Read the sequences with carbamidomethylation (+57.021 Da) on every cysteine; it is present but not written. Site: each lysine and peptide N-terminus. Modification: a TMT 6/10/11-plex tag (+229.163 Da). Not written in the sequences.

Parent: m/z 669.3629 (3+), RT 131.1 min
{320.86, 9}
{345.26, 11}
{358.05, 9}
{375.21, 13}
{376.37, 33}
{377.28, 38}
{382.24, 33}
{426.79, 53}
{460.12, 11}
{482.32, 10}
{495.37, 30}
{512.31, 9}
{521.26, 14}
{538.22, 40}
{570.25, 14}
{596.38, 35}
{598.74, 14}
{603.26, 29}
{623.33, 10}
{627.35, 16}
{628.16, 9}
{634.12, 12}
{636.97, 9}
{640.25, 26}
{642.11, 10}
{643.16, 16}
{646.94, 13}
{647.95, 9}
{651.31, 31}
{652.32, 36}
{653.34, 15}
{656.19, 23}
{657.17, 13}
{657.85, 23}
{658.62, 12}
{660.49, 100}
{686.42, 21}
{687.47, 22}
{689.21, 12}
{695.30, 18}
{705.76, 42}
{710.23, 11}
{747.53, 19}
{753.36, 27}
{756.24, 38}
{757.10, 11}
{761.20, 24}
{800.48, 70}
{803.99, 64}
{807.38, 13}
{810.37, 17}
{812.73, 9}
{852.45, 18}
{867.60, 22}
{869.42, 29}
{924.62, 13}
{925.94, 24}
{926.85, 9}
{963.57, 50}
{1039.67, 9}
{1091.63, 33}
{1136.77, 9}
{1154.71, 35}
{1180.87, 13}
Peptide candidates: {"GPQQIVDDGGDVTLLLH": "99%"}
Modified residues: only the fixed ones; Chemical formula: C85[13C]4H145N22[15N]O29; Error: -0.7 ppm; Cleavages seen: 14 of 16; Neutral mass: 2005.067 Da; Peptide ends: one end was not made by the enzyme
Explained peaks:
| m/z | ion |
|---|---|
| 382.24 | y3 |
| 495.37 | y4 |
| 512.31 | b3 |
| 570.25 | b9(2+) |
| 596.38 | y5 |
| 598.74 | b10(2+) |
| 623.33 | b4-NH3 |
| 627.35 | y12(2+) |
| 640.25 | b4 |
| 656.19 | b11(2+) |
| 695.30 | y6 |
| 705.76 | b12(2+) |
| 753.36 | b5 |
| 756.24 | b13(2+) |
| 803.99 | b14-H2O(2+) |
| 810.37 | y7 |
| 852.45 | b6 |
| 867.60 | y8 |
| 869.42 | b15(2+) |
| 924.62 | y9 |
| 925.94 | b16(2+) |
| 1039.67 | y10 |
| 1154.71 | y11 |

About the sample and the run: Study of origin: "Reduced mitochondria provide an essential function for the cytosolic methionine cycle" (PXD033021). Derived from Paratrimastix pyriformis. The sample: material: cells; tmt channels: differential centrifugation subcellular fractions (LOPIT). Peptides were produced with trypsin as the protease. Mass spectrometer Orbitrap Fusion, fragmentation CID. Expect fragment mass errors of up to 0.5 m/z.